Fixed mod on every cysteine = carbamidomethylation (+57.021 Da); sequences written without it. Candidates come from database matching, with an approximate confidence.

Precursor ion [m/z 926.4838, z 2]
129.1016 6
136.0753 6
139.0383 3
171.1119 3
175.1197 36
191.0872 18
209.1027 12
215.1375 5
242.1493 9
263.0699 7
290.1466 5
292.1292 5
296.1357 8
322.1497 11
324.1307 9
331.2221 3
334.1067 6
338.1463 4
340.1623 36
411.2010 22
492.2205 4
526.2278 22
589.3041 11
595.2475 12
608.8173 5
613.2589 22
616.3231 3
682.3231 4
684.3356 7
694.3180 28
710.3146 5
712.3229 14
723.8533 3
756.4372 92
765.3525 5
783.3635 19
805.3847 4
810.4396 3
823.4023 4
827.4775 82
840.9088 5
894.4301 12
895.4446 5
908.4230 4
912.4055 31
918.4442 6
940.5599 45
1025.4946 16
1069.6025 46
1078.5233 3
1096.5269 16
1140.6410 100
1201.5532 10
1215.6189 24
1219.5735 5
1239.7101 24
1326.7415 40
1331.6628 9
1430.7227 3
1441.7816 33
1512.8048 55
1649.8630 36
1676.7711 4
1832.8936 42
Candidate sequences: {"TTHADSVAEIAPGSGAIVR": 0.99}
PTMs: none
Elemental formula: C78H130N24O28
Error: +2.4 ppm
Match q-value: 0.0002
Protein: Gamma-glutamylputrescine oxidoreductase (puuB1, A0ABY3YVJ4)
Taxon: Streptomyces rimosus
Observed mass: 1850.953 Da
Order taken from the database: P12-V18
Matched peaks:
129.1016 6 n/a
136.0753 6 n/a
139.0383 3 n/a
171.1119 3 int VA
175.1197 36 y1
191.0872 18 n/a
209.1027 12 int HA
215.1375 5 n/a
242.1493 9 int GAI
263.0699 7 n/a
290.1466 5 n/a
292.1292 5 n/a
296.1357 8 n/a
322.1497 11 b3-H2O
324.1307 9 int HAD
331.2221 3 n/a
334.1067 6 n/a
338.1463 4 n/a
340.1623 36 b3
411.2010 22 b4
492.2205 4 n/a
526.2278 22 b5
589.3041 11 n/a
595.2475 12 b6-H2O
608.8173 5 n/a
613.2589 22 b6
616.3231 3 n/a
682.3231 4 n/a
684.3356 7 a7
694.3180 28 b7-H2O
710.3146 5 n/a
712.3229 14 b7
723.8533 3 n/a
756.4372 92 y8
765.3525 5 b8-H2O
783.3635 19 b8
805.3847 4 n/a
810.4396 3 n/a
823.4023 4 n/a
827.4775 82 y9
840.9088 5 n/a
894.4301 12 n/a
895.4446 5 n/a
908.4230 4 n/a
912.4055 31 b9
918.4442 6 n/a
940.5599 45 y10
1025.4946 16 b10
1069.6025 46 y11
1078.5233 3 b11-H2O
1096.5269 16 b11
1140.6410 100 y12
1201.5532 10 n/a
1215.6189 24 n/a
1219.5735 5 n/a
1239.7101 24 y13
1326.7415 40 y14
1331.6628 9 n/a
1430.7227 3 n/a
1441.7816 33 y15
1512.8048 55 y16
1649.8630 36 y17
1676.7711 4 n/a
1832.8936 42 n/a

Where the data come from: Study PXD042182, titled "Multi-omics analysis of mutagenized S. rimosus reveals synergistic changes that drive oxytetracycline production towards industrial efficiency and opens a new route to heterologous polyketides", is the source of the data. The sample was prepared from Streptomyces rimosus subsp. rimosus. Sample details: material: cells. enzyme=trypsin. The instrument used was Q Exactive HF. Fragment peaks have been charge-reduced to 1+ wherever their charge could be determined.